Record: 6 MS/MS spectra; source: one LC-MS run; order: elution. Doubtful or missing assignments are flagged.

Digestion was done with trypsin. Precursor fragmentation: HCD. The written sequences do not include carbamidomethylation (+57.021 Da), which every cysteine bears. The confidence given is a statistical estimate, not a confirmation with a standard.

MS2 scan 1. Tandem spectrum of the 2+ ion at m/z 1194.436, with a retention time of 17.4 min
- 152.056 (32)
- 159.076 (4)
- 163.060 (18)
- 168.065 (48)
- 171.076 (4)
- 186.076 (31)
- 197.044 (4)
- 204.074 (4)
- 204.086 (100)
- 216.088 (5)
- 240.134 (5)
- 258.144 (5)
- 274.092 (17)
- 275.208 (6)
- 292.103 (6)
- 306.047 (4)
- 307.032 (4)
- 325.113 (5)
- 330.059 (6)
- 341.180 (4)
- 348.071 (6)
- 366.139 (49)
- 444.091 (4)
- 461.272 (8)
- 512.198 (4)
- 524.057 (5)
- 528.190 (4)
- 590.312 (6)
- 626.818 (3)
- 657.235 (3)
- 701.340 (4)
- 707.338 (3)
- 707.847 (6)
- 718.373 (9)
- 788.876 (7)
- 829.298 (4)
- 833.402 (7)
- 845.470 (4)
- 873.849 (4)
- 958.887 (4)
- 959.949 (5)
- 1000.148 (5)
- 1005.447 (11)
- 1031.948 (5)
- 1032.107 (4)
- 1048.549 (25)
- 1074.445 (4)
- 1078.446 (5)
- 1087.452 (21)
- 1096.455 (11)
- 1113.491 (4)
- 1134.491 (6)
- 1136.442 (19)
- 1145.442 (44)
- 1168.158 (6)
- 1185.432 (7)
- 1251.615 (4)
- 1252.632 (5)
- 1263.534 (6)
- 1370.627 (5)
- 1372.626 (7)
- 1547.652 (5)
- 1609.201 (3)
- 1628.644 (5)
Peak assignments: [(275.208, "y2"), (461.272, "y4"), (590.312, "y5"), (718.373, "y6"), (833.402, "y7"), (1005.447, "y9"), (1134.491, "y10"), (1263.534, "y11"), (159.076, "b2"), (258.144, "b3"), (829.298, "b8"), (701.340, "y6-NH3"), (240.134, "b3-H2O"), (341.180, "b4-H2O"), (1145.442, "precursor-H3PO4²⁺"), (1185.432, "precursor-H2O²⁺")]
Candidate peptides: {"TGVTS[+79.9663]TSDS[+79.9663]EEEGDDQEGEKK": "less likely, 30%", "TGVT[+79.9663]STSDS[+79.9663]EEEGDDQEGEKK": "less likely, 30%", "TGVTSTS[+79.9663]DS[+79.9663]EEEGDDQEGEKK": "less likely, 15%", "TGVTST[+79.9663]SDS[+79.9663]EEEGDDQEGEKK": "less likely, 10%", "something else": "less likely, 15%"}
Precursor neutral mass: 2386.857 Da

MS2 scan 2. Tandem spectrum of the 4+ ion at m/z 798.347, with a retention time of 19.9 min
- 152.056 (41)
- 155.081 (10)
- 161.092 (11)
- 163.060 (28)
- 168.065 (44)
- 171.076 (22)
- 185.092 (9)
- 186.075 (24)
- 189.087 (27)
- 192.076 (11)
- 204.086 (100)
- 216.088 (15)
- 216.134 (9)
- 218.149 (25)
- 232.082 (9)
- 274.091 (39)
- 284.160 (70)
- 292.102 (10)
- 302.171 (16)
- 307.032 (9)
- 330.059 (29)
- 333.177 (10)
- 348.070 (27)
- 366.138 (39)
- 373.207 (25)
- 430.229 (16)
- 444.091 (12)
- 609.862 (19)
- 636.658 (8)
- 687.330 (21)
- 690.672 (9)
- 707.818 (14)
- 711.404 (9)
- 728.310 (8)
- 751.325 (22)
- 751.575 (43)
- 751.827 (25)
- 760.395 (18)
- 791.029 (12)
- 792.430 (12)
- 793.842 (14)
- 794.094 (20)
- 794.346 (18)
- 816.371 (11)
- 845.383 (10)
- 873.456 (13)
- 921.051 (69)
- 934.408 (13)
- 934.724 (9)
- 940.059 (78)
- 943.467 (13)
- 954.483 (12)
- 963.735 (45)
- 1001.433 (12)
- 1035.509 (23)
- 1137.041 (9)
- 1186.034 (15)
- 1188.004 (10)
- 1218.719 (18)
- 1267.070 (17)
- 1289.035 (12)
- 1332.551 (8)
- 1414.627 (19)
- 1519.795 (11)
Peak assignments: [(218.149, "y2"), (333.177, "y3"), (687.330, "y6"), (1414.627, "y12"), (707.818, "y12²⁺"), (1289.035, "y22²⁺"), (1332.551, "y23²⁺"), (921.051, "y24³⁺"), (940.059, "y25³⁺"), (963.735, "y26³⁺"), (1001.433, "y27³⁺"), (751.325, "y27⁴⁺"), (189.087, "b2"), (302.171, "b3"), (373.207, "b4"), (430.229, "b5"), (816.371, "b9"), (1188.004, "b22²⁺"), (171.076, "b2-H2O"), (284.160, "b3-H2O"), (161.092, "a2"), (793.842, "precursor-H2O⁴⁺"), (794.094, "precursor-NH3⁴⁺"), (728.310, "internal-PEKEDE"), (751.575, "y27⁴⁺ 13C"), (751.827, "y27⁴⁺ 13C2"), (794.346, "precursor-NH3⁴⁺ 13C")]
Candidate peptides: {"STLAGPSSDDENEEESKPEKEDEPQEDAK": "highly likely, 90%"}
Chemical formula: C128H200N34O61
Matched intensity: 48%
Cleavages seen: 12 of 28
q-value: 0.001
Precursor neutral mass: 3189.359 Da
Order taken from the database: S1-T2, S8-D9, D10-K17, P18-D22, P24-E26, A28-K29

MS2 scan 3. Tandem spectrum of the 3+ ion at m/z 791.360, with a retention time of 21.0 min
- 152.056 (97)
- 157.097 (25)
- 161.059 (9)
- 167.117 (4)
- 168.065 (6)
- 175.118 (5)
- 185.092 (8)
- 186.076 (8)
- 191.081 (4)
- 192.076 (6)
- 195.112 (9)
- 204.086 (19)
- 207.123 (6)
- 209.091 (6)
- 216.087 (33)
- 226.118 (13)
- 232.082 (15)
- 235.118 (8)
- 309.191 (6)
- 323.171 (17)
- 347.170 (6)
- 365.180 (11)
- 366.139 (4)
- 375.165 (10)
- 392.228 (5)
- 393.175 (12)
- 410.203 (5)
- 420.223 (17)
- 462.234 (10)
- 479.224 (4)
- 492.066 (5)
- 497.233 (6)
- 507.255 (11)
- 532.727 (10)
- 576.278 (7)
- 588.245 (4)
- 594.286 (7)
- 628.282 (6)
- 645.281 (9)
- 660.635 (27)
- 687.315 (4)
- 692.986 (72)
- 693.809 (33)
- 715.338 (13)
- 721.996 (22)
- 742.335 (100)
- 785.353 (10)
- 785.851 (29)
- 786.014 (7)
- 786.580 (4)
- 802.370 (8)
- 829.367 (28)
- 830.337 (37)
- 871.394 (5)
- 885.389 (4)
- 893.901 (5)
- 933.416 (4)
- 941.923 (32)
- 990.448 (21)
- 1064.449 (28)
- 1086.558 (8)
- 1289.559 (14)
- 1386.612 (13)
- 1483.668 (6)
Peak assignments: [(175.118, "y1"), (462.234, "y4"), (576.278, "y5"), (871.394, "y8"), (366.139, "b3"), (479.224, "b4"), (990.448, "b18²⁺"), (628.282, "y12-H3PO4²⁺"), (1483.668, "y14-H3PO4"), (742.335, "y14-H3PO4²⁺")]
Candidate peptides: {"AT[+79.9663]LLNVPDLSDS[+79.9663]IHSANASER with an M+2 precursor": "less likely, 10%", "AT[+79.9663]LLNVPDLSDSIHS[+79.9663]ANASER with an M+2 precursor": "less likely, 10%", "AT[+79.9663]LLNVPDLS[+79.9663]DSIHSANASER with an M+2 precursor": "less likely, 10%", "something else": "more likely than not, 70%"}
Precursor neutral mass: 2371.058 Da (M+2 peak)

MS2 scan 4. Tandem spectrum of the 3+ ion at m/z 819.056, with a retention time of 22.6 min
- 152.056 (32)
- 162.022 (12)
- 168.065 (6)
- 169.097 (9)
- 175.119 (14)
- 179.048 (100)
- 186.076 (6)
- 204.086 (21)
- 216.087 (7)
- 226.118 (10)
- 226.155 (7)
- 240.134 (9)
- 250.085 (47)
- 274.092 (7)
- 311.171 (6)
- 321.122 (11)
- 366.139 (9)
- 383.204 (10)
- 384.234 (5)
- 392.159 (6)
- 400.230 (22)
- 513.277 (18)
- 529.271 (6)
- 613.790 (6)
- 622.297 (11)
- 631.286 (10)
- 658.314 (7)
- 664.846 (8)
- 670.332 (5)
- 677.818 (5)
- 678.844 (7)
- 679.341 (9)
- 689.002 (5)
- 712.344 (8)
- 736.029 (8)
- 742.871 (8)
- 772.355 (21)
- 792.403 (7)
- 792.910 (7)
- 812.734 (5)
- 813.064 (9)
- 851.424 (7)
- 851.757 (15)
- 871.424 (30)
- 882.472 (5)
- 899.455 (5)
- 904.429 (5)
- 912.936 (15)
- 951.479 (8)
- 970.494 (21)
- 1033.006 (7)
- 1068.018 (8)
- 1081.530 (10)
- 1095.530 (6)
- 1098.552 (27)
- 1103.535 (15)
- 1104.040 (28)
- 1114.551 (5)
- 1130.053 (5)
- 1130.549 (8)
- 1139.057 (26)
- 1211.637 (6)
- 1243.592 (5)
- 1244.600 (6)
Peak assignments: [(179.048, "y1"), (250.085, "y2"), (321.122, "y3"), (392.159, "y4"), (631.286, "y7"), (912.936, "b18²⁺"), (1068.018, "b22²⁺"), (1103.535, "b23²⁺"), (1139.057, "b24²⁺"), (1081.530, "b11-H2O"), (904.429, "b18-NH3²⁺"), (1130.053, "b24-H2O²⁺"), (1130.549, "b24-NH3²⁺"), (240.134, "internal-PAA"), (311.171, "internal-PAAA"), (1104.040, "b23²⁺ 13C")]
Candidate peptides: {"GSSPQNTTTPKPSVEGQQPAAAAAC": "highly likely, 90%"}
Chemical formula: C100H163N31O39S
Matched intensity: 39%
Cleavages seen: 5 of 24
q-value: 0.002
Precursor neutral mass: 2454.146 Da
Order taken from the database: G1-Q18, P19-A21

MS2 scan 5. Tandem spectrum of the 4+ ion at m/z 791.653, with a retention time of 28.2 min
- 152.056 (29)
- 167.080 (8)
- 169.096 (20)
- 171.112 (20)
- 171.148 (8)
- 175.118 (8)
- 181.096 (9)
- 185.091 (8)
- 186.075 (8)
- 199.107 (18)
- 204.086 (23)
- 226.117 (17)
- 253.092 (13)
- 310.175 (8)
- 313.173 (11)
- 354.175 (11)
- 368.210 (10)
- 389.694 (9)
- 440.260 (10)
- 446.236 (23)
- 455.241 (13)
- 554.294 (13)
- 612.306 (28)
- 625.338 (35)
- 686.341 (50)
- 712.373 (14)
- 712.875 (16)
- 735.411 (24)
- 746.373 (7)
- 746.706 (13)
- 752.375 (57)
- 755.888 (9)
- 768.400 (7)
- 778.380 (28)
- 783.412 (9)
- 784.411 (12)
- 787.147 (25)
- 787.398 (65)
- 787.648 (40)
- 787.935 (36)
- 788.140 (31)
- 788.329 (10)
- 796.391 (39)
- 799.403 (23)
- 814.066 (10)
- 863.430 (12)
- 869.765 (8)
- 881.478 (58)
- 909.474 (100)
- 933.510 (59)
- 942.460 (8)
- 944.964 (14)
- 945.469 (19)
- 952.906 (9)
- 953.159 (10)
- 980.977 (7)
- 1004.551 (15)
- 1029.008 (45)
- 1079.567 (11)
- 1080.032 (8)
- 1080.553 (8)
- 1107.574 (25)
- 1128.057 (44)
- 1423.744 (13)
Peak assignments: [(175.118, "y1"), (440.260, "y4"), (735.411, "y7"), (368.210, "y7²⁺"), (933.510, "y9"), (1004.551, "y10"), (1423.744, "y15"), (712.373, "y15²⁺"), (755.888, "y16²⁺"), (799.403, "y17²⁺"), (863.430, "y18²⁺"), (944.964, "y19²⁺"), (1029.008, "y21²⁺"), (686.341, "y21³⁺"), (1128.057, "y23²⁺"), (752.375, "y23³⁺"), (612.306, "b6"), (796.391, "b8"), (909.474, "b9"), (455.241, "b9²⁺"), (1107.574, "b11"), (554.294, "b11²⁺"), (778.380, "b8-H2O"), (389.694, "b8-H2O²⁺"), (446.236, "b9-H2O²⁺"), (768.400, "a8"), (881.478, "a9"), (787.147, "precursor-H2O⁴⁺"), (787.398, "precursor-NH3⁴⁺"), (167.080, "internal-PS-H2O"), (169.096, "internal-AP"), (171.112, "internal-PT-CO"), (181.096, "internal-PT-H2O"), (185.091, "internal-PS"), (199.107, "internal-PT"), (226.117, "internal-PAG"), (712.875, "y15²⁺ 13C"), (787.648, "precursor-NH3⁴⁺ 13C"), (945.469, "y19²⁺ 13C")]
Candidate peptides: {"AREPSAPSIPTPAYQSSPAGGHAPTPPTPAPR": "highly likely, 90%"}
Chemical formula: C139H215N41O44
Matched intensity: 75%
Cleavages seen: 14 of 31
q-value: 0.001
Precursor neutral mass: 3162.583 Da
Order taken from the database: A1-A6, P7-S8, P10-T11, P12-A13, P18-H22, P24-T25, P26-T28, P29-P31

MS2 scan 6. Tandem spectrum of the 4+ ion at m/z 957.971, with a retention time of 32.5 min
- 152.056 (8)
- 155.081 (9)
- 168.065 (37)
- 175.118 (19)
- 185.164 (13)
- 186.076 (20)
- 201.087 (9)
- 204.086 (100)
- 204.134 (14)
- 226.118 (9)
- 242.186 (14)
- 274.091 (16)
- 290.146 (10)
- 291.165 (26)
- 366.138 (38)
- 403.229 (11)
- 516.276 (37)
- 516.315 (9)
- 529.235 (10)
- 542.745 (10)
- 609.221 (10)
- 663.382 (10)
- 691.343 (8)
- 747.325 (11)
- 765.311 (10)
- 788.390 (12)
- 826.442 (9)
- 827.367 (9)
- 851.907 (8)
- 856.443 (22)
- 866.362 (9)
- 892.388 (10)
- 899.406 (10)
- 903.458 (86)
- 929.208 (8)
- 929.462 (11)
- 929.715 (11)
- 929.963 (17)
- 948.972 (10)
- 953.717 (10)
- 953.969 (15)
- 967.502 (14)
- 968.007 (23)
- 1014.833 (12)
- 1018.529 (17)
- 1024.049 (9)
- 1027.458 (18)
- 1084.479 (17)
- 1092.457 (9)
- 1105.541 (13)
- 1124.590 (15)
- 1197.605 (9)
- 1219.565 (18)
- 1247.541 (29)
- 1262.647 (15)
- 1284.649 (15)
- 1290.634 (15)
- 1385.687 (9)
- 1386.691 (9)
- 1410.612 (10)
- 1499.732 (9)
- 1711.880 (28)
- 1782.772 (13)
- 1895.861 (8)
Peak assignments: [(204.134, "y2"), (291.165, "y3"), (516.276, "y6"), (788.390, "y9"), (691.343, "y14²⁺"), (903.458, "y18²⁺"), (967.502, "y19²⁺"), (1024.049, "y20²⁺"), (929.208, "y35⁴⁺"), (529.235, "b5"), (899.406, "b8"), (1027.458, "b9"), (1084.479, "b10"), (542.745, "b10²⁺"), (1247.541, "b11"), (1410.612, "b12"), (827.367, "b15²⁺"), (1782.772, "b16"), (1895.861, "b17"), (747.325, "b13-H2O²⁺"), (953.717, "precursor-NH3⁴⁺"), (226.118, "internal-APG"), (929.462, "y35⁴⁺ 13C"), (929.715, "y35⁴⁺ 13C2"), (929.963, "y35⁴⁺ 13C3"), (953.969, "precursor-NH3⁴⁺ 13C"), (968.007, "y19²⁺ 13C")]
Candidate peptides: {"DAGERPCLQGYYTAAELKPVLDRPPQDSNAPGASGK": "highly likely, 90%"}
Chemical formula: C164H258N48O56S
Matched intensity: 43%
Cleavages seen: 16 of 35
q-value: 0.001
Precursor neutral mass: 3827.855 Da
Order taken from the database: A2-R5, P6-L8, T13-A15, P19-D22, R23-D27, S28-A30, P31-A33, G35-K36